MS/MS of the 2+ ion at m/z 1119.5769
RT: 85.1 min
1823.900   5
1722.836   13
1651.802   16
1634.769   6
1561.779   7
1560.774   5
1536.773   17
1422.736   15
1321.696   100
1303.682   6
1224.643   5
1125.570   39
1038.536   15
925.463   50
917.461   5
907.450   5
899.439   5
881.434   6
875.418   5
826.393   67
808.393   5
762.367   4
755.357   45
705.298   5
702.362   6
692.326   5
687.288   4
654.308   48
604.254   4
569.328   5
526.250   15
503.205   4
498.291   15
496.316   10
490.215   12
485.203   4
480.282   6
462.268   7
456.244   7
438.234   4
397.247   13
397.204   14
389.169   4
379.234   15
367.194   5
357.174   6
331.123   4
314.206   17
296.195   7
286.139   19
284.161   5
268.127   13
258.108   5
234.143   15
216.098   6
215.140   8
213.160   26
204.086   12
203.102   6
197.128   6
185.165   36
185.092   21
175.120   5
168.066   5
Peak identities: 185.09: TT-H2O internal, 185.17: a2, 197.13: PV internal, 203.10: TT internal, 213.16: b2, 215.14: IT internal, 216.10: NT internal, 234.14: y2, 258.11: GAE internal, 284.16: PVS internal, 296.20: b3-H2O, 314.21: b3, 331.12: DNT internal, 397.20: y3, 397.25: b4-H2O, 498.29: b5-H2O, 526.25: y4, 569.33: b6-H2O, 654.31: y6, 702.36: b7, 755.36: y7, 808.39: y8-H2O, 826.39: y8, 899.44: b9-H2O, 907.45: y9-H2O, 917.46: b9, 925.46: y9, 1038.54: y10, 1125.57: y11, 1224.64: y12, 1303.68: y13-H2O, 1321.70: y13, 1422.74: y14, 1536.77: y15, 1634.77: y16-NH3, 1651.80: y16, 1722.84: y17, 1823.90: y18
Candidates:
1. VITTTADNTPVSIVATGAEYSK (0.99)
Precursor mass error: -1.5 ppm; Intensity explained: 79%

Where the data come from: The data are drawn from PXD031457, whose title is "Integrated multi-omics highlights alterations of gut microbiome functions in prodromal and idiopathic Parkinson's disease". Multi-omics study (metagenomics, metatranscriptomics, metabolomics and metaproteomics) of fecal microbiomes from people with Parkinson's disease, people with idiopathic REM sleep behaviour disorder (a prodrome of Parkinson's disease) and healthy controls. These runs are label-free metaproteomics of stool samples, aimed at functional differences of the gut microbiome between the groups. Peptides were produced with trypsin as the protease. For these measurements the instrument was Q Exactive HF.